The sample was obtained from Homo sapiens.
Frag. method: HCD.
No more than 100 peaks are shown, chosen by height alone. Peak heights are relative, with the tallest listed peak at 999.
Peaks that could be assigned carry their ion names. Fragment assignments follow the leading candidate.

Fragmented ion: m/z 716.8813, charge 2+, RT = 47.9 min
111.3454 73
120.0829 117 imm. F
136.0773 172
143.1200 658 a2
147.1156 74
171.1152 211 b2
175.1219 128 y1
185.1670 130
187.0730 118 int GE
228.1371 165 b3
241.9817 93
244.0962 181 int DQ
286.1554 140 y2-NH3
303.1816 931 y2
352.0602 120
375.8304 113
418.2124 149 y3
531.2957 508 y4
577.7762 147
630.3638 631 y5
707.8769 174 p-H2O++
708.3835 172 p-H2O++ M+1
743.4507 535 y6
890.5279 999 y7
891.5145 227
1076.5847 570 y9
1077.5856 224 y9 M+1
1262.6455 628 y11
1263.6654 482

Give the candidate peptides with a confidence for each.
GIGEGEFLVLDQR 99%